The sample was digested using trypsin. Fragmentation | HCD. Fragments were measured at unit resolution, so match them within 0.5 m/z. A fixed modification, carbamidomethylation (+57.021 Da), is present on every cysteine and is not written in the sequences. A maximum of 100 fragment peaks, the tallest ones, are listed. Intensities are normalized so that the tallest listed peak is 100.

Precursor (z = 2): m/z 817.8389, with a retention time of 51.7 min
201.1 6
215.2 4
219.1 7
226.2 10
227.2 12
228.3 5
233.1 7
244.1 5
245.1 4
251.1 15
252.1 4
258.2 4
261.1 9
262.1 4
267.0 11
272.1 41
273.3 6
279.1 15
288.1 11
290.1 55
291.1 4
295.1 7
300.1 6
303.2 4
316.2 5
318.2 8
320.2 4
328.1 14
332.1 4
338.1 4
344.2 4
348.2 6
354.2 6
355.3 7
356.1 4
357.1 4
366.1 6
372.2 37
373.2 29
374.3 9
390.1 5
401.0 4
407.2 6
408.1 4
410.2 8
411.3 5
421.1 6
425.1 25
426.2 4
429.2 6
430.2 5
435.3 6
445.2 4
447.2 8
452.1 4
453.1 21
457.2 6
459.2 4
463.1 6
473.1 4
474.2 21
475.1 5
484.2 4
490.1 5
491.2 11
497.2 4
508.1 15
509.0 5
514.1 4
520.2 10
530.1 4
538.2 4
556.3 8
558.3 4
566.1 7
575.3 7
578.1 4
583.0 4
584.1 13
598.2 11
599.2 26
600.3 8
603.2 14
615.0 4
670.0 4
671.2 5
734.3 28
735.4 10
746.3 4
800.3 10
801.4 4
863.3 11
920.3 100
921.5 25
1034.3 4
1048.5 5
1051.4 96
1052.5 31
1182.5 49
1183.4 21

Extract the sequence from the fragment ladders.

The 2+ precursor at m/z 817.8389 corresponds to a neutral mass of 1633.663 Da.

y ions read from the C-terminal end; the starting point is water plus a proton (19.018):
y2 288.1: +269.1 = a gap that may be L/I + R (this step gives no order)
y3 474.2: +186.1 = W
y4 603.2: +129.0 = E
y5 734.3: +131.1 = M
y6 863.3: +129.0 = E
y7 920.3: +57.0 = G
y8 1051.4: +131.1 = M
y9 1182.5: +131.1 = M
Delta (MH+ - last y): 452.2 = an open gap

The b series is read from the N-terminus and starts from a proton (1.007):
b ion 290.1: +289.1 = a gap that may be C(+57.02) + E (this step gives no order)
b ion 453.1: +163.0 = Y
b ion 584.1: +131.0 = M

Reading, N- to C-terminus: <gap 289.1>YMMGEMEW<gap 269.1> (unresolved stretches are given as masses).

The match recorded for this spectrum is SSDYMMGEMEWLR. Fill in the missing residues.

289.1 Da is SSD, whose residues add up to 289.091.
269.1 Da is LR, whose residues add up to 269.185.
Peptide mass: 1633.657 Da (calculated).

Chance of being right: 0.99
Labelled peaks:
920.3 y7
1051.4 y8
290.1 b3
1182.5 y9
272.1 b3-H2O
1052.5 y8 isotope
734.3 y5
921.5 y7 isotope
425.1 a4
1183.4 y9 isotope
474.2 y3
453.1 b4
603.2 y4
584.1 b5
288.1 y2
863.3 y6
735.4 y5 isotope
566.1 b5-H2O
457.2 y3-NH3
475.1 y3 isotope
1034.3 y8-NH3